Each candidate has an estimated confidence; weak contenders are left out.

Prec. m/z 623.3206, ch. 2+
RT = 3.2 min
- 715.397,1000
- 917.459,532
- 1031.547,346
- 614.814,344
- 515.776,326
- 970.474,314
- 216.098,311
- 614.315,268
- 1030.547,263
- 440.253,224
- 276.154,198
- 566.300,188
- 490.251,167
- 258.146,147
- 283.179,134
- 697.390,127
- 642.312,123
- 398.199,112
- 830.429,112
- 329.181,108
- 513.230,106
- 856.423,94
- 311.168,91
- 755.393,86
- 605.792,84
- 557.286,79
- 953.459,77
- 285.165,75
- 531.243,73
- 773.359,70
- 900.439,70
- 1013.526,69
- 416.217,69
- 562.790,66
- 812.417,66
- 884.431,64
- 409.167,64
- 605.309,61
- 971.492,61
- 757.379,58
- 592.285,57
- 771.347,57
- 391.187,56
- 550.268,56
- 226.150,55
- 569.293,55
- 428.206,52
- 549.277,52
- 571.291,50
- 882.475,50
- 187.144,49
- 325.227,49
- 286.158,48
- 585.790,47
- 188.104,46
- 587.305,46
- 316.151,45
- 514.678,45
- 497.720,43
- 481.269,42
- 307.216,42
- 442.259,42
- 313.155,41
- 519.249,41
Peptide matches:
  NTLSDPKVDEK (prob. 99%)
Formula: C52H88N14O21
Calculated mass: 1244.6248 Da
Bond coverage: 9 of 10
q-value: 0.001
Observed mass: 1244.627 Da
Fragment ions: {"a2": 188.104, "b2": 216.098, "y2-H2O": 258.146, "y2": 276.154, "b3-H2O": 311.168, "internal-LSD": 316.151, "internal-PKV": 325.227, "b3": 329.181, "y3": 391.187, "b4-H2O": 398.199, "b4": 416.217, "internal-DPKV": 440.253, "y4": 490.251, "b5-H2O": 513.230, "y9++": 515.776, "b5": 531.243, "b10++": 550.268, "y10-H2O++": 557.286, "y10++": 566.300, "internal-PKVDE": 569.293, "p-H2O++": 614.315, "p-NH3++": 614.814, "y6-H2O": 697.390, "y6": 715.397, "y7-H2O": 812.417, "y7": 830.429, "y8-NH3": 900.439, "y8": 917.459, "b9-NH3": 953.459, "b9": 970.474, "y9-NH3": 1013.526, "y9": 1030.547}

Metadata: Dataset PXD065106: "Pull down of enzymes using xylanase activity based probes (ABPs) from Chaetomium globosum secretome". This one is from Chaetomium globosum. Activity-based probe pull-down of xylanases from the secretome of Chaetomium globosum grown on arabinoxylan. Biotinylated probe 3-Bio was compared with a DMSO control to find arabinoxylan-specific xylanases by streptavidin enrichment and LC-MS/MS. Sample conditions: material: secretome; medium: Mandels medium with 10 g/L arabinoxylan; extract: streptavidin bead pull-down, tryptic digest. Proteolysis was carried out with trypsin. These spectra were measured on timsTOF HT.